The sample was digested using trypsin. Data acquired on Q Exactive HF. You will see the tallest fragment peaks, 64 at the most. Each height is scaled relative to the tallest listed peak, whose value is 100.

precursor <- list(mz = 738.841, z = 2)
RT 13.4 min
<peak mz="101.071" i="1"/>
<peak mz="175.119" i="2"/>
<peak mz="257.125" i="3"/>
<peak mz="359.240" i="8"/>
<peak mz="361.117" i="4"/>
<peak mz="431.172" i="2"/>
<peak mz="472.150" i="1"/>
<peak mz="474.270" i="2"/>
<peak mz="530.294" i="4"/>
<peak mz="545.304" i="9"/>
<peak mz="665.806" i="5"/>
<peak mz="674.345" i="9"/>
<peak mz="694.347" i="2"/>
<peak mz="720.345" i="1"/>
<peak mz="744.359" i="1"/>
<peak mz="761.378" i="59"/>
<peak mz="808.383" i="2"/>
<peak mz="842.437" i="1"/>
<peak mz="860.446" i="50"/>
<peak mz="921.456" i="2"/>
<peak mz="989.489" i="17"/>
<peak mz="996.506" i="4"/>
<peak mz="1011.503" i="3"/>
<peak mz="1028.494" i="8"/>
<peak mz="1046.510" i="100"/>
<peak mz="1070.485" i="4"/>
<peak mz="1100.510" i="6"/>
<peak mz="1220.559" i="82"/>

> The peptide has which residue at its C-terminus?
Arginine [R].

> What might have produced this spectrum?
AGQC[+71.0371]GEVSEADLAR
Probability: 0.90

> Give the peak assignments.
101.07  a(2)
175.12  y(1)
257.13  b(3)
359.24  y(3)
361.12  C[+71.0371]GE internal
431.17  b(4)
474.27  y(4)
545.30  y(5)
665.81  y(12)-H2O²⁺
674.35  y(6)
744.36  y(7)-NH3
761.38  y(7)
842.44  y(8)-H2O
860.45  y(8)
989.49  y(9)
1028.49  y(10)-H2O
1046.51  y(10)
1220.56  y(11)

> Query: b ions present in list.
b3 and b4.

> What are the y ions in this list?
y1, y3, y4, y5, y6, y7, y8, y9, y10 and y11.

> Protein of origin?
FAD-binding domain-containing protein (PPAR00522_LOCUS5801, A0A7S0UUD0, Polytomella parva), residues 292 to 305.